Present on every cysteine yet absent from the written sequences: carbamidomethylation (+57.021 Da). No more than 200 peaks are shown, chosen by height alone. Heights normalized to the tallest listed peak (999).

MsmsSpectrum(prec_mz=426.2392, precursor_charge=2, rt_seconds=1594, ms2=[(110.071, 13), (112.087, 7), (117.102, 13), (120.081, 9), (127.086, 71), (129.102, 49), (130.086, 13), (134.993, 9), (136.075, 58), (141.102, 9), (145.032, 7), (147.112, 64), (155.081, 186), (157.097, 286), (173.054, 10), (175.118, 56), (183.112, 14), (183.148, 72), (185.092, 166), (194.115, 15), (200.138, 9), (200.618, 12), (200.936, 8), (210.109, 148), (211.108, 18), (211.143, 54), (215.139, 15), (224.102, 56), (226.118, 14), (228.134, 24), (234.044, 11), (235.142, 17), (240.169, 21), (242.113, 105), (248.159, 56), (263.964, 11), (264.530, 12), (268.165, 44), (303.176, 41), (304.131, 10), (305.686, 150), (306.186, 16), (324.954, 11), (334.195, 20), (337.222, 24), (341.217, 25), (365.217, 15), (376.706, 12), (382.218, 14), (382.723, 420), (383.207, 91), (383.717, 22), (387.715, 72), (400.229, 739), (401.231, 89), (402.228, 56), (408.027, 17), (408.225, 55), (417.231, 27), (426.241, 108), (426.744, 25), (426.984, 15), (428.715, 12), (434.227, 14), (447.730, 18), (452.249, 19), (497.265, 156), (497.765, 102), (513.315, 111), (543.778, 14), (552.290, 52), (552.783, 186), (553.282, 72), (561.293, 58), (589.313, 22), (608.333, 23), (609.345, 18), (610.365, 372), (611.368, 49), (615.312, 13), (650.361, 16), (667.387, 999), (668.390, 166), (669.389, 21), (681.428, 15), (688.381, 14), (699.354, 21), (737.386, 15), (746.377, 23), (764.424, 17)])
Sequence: SPGPLPGAR
Confidence: 0.99
PTMs: none
Formula: C37H62N12O11
Calculated mass: 850.4661 Da
From protein: Insulin gene enhancer protein ISL-2 (ISL2, Q96A47)
Species: Homo sapiens
Peak assignments:
667.387 → y7
400.229 → y4
382.723 → y8²⁺
610.365 → y6
157.097 → a2
155.081 → int(PG)
668.390 → y7 isotope
185.092 → b2
305.686 → y6²⁺
513.315 → y5
426.241 → parent²⁺
242.113 → b3
401.231 → y4 isotope
183.148 → int(PL-CO)
127.086 → int(PG-CO)
175.118 → y1
224.102 → b3-H2O
211.143 → int(PL)
611.368 → y6 isotope
268.165 → int(GPL)
303.176 → y3
417.231 → parent-H2O²⁺
426.744 → parent²⁺ isotope
669.389 → y7 2nd isotope
334.195 → y7²⁺
452.249 → b5
306.186 → y6²⁺ isotope
650.361 → y7-NH3
365.217 → int(PGPL)
226.118 → int(PGA)
382.218 → y4-H2O
200.618 → y4²⁺
112.087 → imm. R-NH3

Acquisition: Sample source (organism): Homo sapiens. Enzymatic digestion was performed using trypsin. MS2 fragmentation method: HCD.